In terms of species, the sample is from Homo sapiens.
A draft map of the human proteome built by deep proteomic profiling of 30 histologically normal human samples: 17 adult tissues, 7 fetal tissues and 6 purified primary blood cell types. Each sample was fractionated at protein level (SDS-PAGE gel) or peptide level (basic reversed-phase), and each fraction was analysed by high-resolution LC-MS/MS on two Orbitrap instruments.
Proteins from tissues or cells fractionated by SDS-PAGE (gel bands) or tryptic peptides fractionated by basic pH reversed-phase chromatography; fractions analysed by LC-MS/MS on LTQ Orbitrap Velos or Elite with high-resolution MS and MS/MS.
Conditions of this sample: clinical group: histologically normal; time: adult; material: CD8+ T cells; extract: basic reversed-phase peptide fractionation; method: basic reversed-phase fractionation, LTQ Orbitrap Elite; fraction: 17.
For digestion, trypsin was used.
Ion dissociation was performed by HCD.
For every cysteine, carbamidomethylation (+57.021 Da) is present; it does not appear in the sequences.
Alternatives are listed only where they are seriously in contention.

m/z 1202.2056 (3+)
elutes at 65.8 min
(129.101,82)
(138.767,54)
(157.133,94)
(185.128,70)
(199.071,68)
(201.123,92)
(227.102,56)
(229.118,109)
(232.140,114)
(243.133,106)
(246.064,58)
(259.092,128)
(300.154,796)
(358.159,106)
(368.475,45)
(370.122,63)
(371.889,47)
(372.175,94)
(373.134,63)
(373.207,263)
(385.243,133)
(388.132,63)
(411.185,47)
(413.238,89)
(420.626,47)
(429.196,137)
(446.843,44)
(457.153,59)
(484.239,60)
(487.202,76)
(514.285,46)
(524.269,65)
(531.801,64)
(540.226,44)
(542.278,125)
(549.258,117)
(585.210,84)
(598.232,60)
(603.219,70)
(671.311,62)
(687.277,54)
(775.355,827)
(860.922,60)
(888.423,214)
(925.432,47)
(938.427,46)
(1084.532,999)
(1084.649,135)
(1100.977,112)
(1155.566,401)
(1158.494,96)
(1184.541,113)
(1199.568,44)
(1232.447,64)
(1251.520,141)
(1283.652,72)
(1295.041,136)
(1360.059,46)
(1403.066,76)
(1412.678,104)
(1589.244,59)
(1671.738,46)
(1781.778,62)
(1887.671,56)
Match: LADLEEESESWDNSEAEEEEKAPVLPESTEGR, probability 0.60
Assigned peaks:
- 157.133: a2
- 185.128: b2
- 232.140: y2
- 300.154: b3
- 358.159: int. DLE
- 370.122: int. EEE-H2O
- 372.175: int. LEE
- 385.243: a4
- 388.132: int. EEE
- 413.238: b4
- 429.196: int. ADLE
- 487.202: int. DLEE
- 514.285: a5
- 524.269: b5-H2O
- 542.278: b5
- 549.258: y5
- 775.355: y7